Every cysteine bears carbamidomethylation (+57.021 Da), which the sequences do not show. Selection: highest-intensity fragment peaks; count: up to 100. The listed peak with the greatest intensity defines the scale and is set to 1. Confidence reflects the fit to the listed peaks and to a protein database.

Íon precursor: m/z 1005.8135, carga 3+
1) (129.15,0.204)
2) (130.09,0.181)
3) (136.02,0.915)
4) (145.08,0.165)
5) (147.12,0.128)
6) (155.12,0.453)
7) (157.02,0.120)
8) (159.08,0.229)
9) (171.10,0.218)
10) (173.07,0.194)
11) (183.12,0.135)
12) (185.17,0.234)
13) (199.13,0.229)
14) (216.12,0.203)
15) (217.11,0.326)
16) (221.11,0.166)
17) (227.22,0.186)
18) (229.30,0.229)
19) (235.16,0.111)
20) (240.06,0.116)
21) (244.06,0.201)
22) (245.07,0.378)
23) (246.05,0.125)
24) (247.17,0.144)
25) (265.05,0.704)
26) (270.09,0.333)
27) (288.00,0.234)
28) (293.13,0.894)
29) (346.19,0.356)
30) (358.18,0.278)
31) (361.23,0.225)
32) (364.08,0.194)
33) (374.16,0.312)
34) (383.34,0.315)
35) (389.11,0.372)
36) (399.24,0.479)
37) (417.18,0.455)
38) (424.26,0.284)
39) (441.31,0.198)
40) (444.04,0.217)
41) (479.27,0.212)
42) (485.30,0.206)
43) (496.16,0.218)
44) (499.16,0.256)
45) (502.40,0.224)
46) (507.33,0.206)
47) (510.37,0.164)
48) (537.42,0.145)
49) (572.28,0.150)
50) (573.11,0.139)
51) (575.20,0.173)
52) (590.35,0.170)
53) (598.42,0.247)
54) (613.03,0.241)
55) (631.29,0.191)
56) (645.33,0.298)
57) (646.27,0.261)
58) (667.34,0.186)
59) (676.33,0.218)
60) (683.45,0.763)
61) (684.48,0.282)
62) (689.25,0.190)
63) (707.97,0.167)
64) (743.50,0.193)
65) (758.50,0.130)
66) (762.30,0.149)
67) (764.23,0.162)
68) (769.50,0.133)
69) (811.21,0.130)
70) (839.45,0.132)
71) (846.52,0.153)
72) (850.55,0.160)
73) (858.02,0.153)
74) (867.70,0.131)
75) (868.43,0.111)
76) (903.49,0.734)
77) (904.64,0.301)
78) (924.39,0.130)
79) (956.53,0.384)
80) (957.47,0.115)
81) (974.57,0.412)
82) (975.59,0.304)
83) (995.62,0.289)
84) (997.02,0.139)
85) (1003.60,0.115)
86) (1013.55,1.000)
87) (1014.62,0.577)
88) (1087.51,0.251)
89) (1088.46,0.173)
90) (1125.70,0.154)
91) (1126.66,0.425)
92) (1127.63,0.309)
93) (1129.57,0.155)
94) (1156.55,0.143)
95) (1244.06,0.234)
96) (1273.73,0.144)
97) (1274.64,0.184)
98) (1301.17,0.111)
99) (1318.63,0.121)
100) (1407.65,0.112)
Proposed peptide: ATDELTFDDQSLEGGYFIGPTLFDHVK (firm, 99%)
Modifications: none; Calculated monoisotopic mass: 3014.4185 Da; Mass error: +0.0 ppm; Protein's organism: Mycolicibacterium smegmatis; Measured neutral mass: 3014.419 Da
Annotation: y1-H2O (129.15); immonium Y (136.02); a2 (145.08); y1 (147.12); b2-H2O (155.12); b2 (173.07); b3-H2O (270.09); y3 (383.34); b4 (417.18); y9^2 (507.33); b6 (631.29); y5 (645.33); y6 (758.50); b14^2 (762.30); y8 (956.53); y8 isotope (957.47); y18-H2O^2 or y9-H2O (995.62); y9 (1013.55); y9 isotope (1014.62); y10 (1126.66); y10 isotope (1127.63); b21^2 (1129.57); y22^2 (1244.06); y11 (1273.73); b12-H2O (1318.63)

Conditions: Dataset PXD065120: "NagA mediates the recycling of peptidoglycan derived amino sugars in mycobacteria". Taxon: Mycolicibacterium smegmatis. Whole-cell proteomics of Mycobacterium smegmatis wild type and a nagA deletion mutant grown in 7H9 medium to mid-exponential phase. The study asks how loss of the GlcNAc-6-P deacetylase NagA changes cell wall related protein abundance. Sample conditions: material: whole cells; medium: Middlebrook 7H9; time: mid-exponential phase (OD600 0.8); genotype: wild type. The peptides result from digestion with trypsin. Which instrument? Orbitrap Fusion. Fragment tolerance: 0.5 m/z.